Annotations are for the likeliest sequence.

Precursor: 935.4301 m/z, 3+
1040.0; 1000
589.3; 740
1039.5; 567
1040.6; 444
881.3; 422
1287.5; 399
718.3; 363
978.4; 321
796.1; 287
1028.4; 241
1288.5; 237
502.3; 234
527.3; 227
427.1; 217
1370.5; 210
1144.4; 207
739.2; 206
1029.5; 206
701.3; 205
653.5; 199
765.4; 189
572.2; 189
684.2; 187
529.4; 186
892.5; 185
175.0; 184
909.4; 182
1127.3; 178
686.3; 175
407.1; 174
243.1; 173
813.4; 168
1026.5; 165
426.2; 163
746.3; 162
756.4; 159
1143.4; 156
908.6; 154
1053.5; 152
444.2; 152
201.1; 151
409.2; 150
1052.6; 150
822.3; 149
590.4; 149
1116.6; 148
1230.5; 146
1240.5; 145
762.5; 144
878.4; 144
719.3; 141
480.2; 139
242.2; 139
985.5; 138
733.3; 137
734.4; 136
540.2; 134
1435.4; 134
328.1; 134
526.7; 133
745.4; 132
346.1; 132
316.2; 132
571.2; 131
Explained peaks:
ion	m/z
y1	175.0
y4	502.3
y5	589.3
y6	718.3
y7	881.3
y8	1028.4
y9	1143.4
y10	1230.5
y11	1287.5
y18^2+	1052.6
b2	243.1
b6	701.3
b10	1144.4
b12	1370.5
b12^2+	686.3
y13-H2O^2+	765.4
b9-H2O	1039.5
b5-NH3 or y5-H2O	571.2
y5-NH3 or y9^2+	572.2
y5 iso1	590.4
y6 iso1	719.3
y11 iso1	1288.5
Leading candidate: IEANC[+57.0215]IIQDSLLM[+15.9949]GSDFYESPTER, firm, 99%
Mods: carbamidomethylation on C5 and oxidation on M13
Calculated monoisotopic mass: 2803.2681 Da
Precursor error: +0.1 ppm
Bonds covered: 13 of 23
Species: Trichodesmium erythraeum
Observed mass: 2803.268 Da
Residues the ladder does not order: I1-E2, A3-I6, I7-S10, P21-E23

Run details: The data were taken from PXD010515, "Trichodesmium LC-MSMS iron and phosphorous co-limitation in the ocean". Species: Trichodesmium erythraeum IMS101. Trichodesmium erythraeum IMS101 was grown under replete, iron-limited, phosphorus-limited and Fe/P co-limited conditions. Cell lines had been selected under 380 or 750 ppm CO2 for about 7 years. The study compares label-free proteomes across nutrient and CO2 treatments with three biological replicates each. Conditions of this sample: strain: IMS101. Enzyme used for proteolysis: trypsin. MS used: Orbitrap Fusion. Fragment masses are of low resolution, good to about 0.5 m/z.